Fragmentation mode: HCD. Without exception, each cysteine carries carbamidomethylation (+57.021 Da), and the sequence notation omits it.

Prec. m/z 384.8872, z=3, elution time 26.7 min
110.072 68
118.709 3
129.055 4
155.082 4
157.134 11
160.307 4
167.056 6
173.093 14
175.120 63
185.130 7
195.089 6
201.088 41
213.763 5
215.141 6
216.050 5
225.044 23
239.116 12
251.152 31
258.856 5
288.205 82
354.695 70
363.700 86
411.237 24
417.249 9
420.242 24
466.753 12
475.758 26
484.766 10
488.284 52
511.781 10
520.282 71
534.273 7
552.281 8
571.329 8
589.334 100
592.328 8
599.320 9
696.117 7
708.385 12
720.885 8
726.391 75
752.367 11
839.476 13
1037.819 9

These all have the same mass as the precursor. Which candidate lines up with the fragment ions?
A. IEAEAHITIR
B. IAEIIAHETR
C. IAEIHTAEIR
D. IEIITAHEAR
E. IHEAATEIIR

Option C.

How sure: 99%
Explained peaks: 589.334 (y5), 363.700 (y6++), 288.205 (y2), 726.391 (y6), 520.282 (y9++), 354.695 (y6-H2O++), 110.072 (H immonium), 175.120 (y1), 488.284 (y4), 201.088 (int(AE)), 251.152 (int(IH)), 475.758 (y8-H2O++), 411.237 (y7-H2O++), 420.242 (y7++), 173.093 (int(TA)), 839.476 (y7), 708.385 (y6-H2O), 239.116 (int(HT)), 157.134 (a2), 484.766 (y8++), 417.249 (y3), 571.329 (y5-H2O), 185.130 (b2), 155.082 (int(TA-H2O))